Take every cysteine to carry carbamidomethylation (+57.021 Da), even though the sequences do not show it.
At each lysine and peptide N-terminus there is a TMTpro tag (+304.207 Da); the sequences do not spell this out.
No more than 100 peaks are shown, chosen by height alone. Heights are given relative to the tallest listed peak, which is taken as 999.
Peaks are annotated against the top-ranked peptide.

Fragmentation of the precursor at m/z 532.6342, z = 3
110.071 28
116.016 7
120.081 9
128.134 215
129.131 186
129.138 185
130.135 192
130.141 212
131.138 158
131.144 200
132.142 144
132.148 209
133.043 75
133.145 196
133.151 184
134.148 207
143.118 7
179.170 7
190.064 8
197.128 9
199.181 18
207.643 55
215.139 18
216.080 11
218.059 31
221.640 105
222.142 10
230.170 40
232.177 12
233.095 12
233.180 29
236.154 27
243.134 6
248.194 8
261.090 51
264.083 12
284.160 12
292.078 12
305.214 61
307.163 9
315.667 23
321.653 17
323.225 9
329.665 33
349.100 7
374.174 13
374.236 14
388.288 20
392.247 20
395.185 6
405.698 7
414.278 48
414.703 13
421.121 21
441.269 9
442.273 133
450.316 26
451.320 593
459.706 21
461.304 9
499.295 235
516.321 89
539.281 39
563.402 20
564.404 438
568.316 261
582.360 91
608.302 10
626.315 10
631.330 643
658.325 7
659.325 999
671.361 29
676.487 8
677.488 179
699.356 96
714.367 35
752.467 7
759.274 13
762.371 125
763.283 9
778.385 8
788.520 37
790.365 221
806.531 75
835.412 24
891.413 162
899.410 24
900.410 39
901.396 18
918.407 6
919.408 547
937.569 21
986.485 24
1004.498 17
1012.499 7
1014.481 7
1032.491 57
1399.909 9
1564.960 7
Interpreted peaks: 451.320 [y1 +K], 564.404 [y2 +L], 677.488 [y3 +L], 806.531 [y4 +E], 937.569 [y5 +M], 442.273 [b1 +H], 221.640 [b1^2], 499.295 [b2 +G], 659.325 [b3 +C], 790.365 [b4 +M], 919.408 [b5 +E], 1032.491 [b6 +L], 788.520 [y4-18], 901.396 [b5-18], 1014.481 [b6-18], 414.278 [a1], 631.330 [a3], 762.371 [a4], 891.413 [a5], 1004.498 [a6], 190.064 [internal GC-28], 215.139 [internal EL-28], 218.059 [internal GC], 233.095 [internal ME-28], 243.134 [internal EL], 261.090 [internal ME], 264.083 [internal CM-28], 292.078 [internal CM], 349.100 [internal GCM], 374.174 [internal MEL], 421.121 [internal CME], 110.071 [immonium H], 133.043 [immonium C(cam)], 305.214 [cleaved tag], 128.134 [tag reporter], 129.131 [tag reporter], 129.138 [tag reporter], 130.135 [tag reporter], 130.141 [tag reporter], 131.138 [tag reporter], 131.144 [tag reporter], 132.142 [tag reporter], 132.148 [tag reporter], 133.145 [tag reporter], 133.151 [tag reporter], 134.148 [tag reporter], 222.142 [b1^2 13C]
Possible peptides: {"HGCMELLK": "99%"}
PTMs: only the fixed ones
Molecular formula: C57[13C]14H120N14[15N]4O18S2
Intensity explained: 84%
Bonds covered: 7 of 7
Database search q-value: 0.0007
Precursor neutral mass: 1594.881 Da
Termini: one end was not made by the enzyme
Order not shown by the fragments: none

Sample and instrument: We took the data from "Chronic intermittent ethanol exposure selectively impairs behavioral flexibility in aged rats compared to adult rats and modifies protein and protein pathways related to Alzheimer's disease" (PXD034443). In terms of species, the sample is from Rattus norvegicus. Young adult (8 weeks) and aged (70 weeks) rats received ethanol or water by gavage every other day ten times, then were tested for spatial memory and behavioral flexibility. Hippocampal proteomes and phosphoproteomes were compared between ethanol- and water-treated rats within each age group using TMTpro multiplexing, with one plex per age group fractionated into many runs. Conditions of this sample: material: hippocampus; time: aged (70 weeks old at start); tmt mix: ethanol gavage and water gavage rats; fraction: 6. Peptides were generated by digestion with trypsin. The instrument used was Q Exactive HF.